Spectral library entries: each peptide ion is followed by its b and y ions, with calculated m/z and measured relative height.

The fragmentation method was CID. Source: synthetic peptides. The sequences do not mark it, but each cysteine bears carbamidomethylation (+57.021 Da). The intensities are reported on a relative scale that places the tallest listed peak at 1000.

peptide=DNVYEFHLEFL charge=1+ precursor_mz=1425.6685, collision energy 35
621.251 / 20 = b5
658.356 / 120 = y5
768.320 / 50 = b6
805.424 / 80 = y6
905.379 / 420 = b7
934.467 / 40 = y7
1018.463 / 660 = b8
1097.530 / 50 = y8
1147.505 / 1000 = b9
1196.599 / 20 = y9
1294.574 / 910 = b10
1310.642 / 140 = y10

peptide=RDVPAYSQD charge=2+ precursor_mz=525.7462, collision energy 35
262.103 / 90 = y2
272.135 / 20 = b2
349.135 / 400 = y3
351.682 / 160 = b6²⁺
371.204 / 500 = b3
395.198 / 350 = b7²⁺
459.227 / 450 = b8²⁺
468.257 / 150 = b4
512.199 / 150 = y4
539.294 / 320 = b5
583.236 / 20 = y5
680.289 / 480 = y6
702.357 / 1000 = b6
789.389 / 260 = b7
894.384 / 10 = y8
917.448 / 30 = b8

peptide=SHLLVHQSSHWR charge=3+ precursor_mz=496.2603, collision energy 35
225.098 / 220 = b2
226.137 / 20 = b4²⁺
275.671 / 40 = b5²⁺
336.664 / 10 = y5²⁺
338.182 / 110 = b3
344.200 / 40 = b6²⁺
361.198 / 40 = y2
400.694 / 60 = y6²⁺
408.230 / 110 = b7²⁺
451.266 / 100 = b4
451.746 / 10 = b8²⁺
469.223 / 180 = y7²⁺
518.757 / 80 = y8²⁺
550.335 / 60 = b5
563.791 / 10 = b10²⁺
575.299 / 270 = y9²⁺
585.289 / 50 = y4
631.841 / 1000 = y10²⁺
656.831 / 30 = b11²⁺
672.321 / 140 = y5
687.394 / 60 = b6
700.371 / 30 = y11²⁺
800.380 / 60 = y6
937.439 / 20 = y7

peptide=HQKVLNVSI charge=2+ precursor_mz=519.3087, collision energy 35
219.134 / 227 = y2
266.125 / 205 = b2
303.690 / 11 = b5²⁺
318.202 / 68 = y3
360.711 / 80 = b6²⁺
386.750 / 91 = y7²⁺
394.220 / 57 = b3
410.245 / 886 = b7²⁺
432.245 / 91 = y4
450.779 / 45 = y8²⁺
453.761 / 1000 = b8²⁺
493.288 / 239 = b4
545.329 / 68 = y5
606.372 / 261 = b5
644.398 / 23 = y6
720.415 / 193 = b6
772.493 / 420 = y7
819.484 / 364 = b7
900.551 / 341 = y8
906.516 / 45 = b8

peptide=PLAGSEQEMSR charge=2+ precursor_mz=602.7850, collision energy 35
175.119 / 40 = y1
211.144 / 150 = b2
262.151 / 40 = y2
282.181 / 110 = b3
325.650 / 10 = y5²⁺
339.203 / 30 = b4
390.171 / 30 = y6²⁺
393.191 / 70 = y3
426.235 / 40 = b5
433.687 / 20 = y7²⁺
462.198 / 170 = y8²⁺
497.717 / 90 = y9²⁺
522.234 / 110 = y4
554.259 / 160 = y10²⁺
555.277 / 100 = b6
650.293 / 120 = y5
683.336 / 40 = b7
779.335 / 120 = y6
812.378 / 50 = b8
866.367 / 150 = y7
923.389 / 470 = y8
943.419 / 50 = b9
994.426 / 1000 = y9
1030.451 / 60 = b10
1107.510 / 90 = y10